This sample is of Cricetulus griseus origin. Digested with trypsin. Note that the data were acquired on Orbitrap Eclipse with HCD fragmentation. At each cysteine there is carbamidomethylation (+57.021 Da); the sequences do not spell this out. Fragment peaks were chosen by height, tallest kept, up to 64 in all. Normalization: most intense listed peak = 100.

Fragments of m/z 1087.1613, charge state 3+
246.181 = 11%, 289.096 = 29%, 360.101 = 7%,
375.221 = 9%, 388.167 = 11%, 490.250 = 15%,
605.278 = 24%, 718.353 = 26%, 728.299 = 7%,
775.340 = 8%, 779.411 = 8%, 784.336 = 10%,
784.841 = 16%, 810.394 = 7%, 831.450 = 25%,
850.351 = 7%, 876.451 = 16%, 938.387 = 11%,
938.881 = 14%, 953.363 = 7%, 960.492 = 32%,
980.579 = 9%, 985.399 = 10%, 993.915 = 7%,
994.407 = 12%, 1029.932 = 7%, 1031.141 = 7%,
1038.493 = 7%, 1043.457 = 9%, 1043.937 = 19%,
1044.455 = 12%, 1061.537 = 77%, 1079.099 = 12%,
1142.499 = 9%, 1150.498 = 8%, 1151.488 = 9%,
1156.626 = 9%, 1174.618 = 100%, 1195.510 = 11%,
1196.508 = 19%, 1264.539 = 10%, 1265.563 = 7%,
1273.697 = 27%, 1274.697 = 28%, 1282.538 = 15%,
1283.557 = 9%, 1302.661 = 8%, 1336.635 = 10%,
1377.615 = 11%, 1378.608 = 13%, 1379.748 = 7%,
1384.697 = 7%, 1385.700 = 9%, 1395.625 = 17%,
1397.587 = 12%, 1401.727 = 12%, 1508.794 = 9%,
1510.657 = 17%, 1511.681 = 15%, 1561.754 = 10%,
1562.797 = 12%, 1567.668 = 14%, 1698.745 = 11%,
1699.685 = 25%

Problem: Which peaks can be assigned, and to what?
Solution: 246.181: y2 +VK, 375.221: y3 +E, 490.250: y4 +D, 605.278: y5 +D, 718.353: y6 +I, 831.450: y7 +L, 960.492: y8 +E, 1061.537: y9 +T, 1174.618: y10 +L, 1273.697: y11 +V, 1401.727: y12 +Q, 1561.754: y13 +C, 953.363: b8, 1195.510: b10 +LE, 1282.538: b11 +S, 1395.625: b12 +I, 1510.657: b13 +D, 1567.668: b14 +G, 784.336: b14^2, 993.915: b17^2 +MCQ, 1043.457: b18^2 +V, 1150.498: b20^2 +LT, 1156.626: y10-H2O, 1384.697: y12-NH3, 1264.539: b11-H2O, 1377.615: b12-H2O, 1378.608: b12-NH3, 775.340: b14-H2O^2, 985.399: b17-NH3^2, 289.096: int CQ, 360.101: int DDE, 388.167: int CQV, 784.841: b14^2 iso1, 1274.697: y11 iso1, 1385.700: y12-NH3 iso1

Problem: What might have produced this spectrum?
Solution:
1. ISNDCPEHLESIDGMCQVLTELIDDEVK: 0.99